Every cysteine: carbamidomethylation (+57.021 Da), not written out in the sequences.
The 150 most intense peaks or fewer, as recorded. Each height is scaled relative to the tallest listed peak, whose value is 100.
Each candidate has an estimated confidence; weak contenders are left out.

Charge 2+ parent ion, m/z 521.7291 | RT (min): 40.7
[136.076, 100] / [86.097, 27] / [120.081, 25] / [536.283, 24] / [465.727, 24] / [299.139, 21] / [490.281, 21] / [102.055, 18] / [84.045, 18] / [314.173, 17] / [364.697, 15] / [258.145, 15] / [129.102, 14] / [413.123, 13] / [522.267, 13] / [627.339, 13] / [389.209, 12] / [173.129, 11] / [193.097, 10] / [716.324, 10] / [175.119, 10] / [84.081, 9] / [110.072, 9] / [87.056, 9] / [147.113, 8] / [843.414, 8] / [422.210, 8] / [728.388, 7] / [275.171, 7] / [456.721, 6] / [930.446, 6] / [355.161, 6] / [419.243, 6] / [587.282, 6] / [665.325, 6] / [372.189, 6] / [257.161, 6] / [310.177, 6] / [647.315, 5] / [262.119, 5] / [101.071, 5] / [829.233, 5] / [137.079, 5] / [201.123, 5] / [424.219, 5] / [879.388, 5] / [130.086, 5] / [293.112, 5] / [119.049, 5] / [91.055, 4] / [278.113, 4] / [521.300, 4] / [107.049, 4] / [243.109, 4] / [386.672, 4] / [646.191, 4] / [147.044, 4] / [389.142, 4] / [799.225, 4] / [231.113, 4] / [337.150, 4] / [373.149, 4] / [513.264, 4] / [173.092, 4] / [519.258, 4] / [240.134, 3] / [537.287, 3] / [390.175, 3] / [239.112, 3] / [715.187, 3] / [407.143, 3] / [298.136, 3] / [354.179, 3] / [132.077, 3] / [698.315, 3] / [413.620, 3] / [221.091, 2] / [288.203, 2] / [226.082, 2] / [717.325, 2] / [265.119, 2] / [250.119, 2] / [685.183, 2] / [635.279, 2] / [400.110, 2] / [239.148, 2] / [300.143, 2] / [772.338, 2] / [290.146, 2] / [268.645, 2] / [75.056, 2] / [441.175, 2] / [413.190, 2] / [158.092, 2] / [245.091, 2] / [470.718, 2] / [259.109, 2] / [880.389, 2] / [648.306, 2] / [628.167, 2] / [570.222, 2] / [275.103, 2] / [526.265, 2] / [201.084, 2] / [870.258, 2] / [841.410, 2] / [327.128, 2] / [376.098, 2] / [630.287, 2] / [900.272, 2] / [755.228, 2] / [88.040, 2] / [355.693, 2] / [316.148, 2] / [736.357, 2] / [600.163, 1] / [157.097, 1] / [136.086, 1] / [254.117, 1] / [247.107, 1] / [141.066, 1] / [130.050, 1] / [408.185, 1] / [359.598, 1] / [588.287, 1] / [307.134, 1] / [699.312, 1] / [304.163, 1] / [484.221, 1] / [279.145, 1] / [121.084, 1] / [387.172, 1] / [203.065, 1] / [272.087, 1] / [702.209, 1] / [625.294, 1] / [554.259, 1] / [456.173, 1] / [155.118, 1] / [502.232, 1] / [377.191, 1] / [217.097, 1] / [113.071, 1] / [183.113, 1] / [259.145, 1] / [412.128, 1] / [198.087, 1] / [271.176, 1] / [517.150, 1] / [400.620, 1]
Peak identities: [(147.113, "y1"), (310.177, "y2"), (424.219, "y3"), (587.282, "y4"), (716.324, "y5"), (879.388, "y6"), (456.173, "b3"), (129.102, "y1-H2O"), (130.086, "y1-NH3"), (698.315, "y5-H2O"), (299.139, "a2"), (441.175, "internal YNY"), (570.222, "internal YEYN"), (84.045, "immonium E-H2O"), (84.081, "immonium K-NH3"), (87.056, "immonium N"), (102.055, "immonium E"), (136.076, "immonium Y"), (137.079, "immonium Y isotope"), (300.143, "a2 isotope"), (588.287, "y4 isotope"), (699.312, "y5-H2O isotope"), (717.325, "y5 isotope"), (880.389, "y6 isotope")]
Call: YYEYNYK
P(correct): 99%
Precursor error: -0.7 ppm; Share of listed intensity explained: 31%; Cleavages seen: 6 of 6; Taxon: Segatella baroniae

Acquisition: The sample was sourced from Segatella baroniae B14. Experimental condition: strain: B14; material: cells; medium: M2-B. Peptides were produced with trypsin as the protease. Run on Q Exactive HF, fragmented with HCD.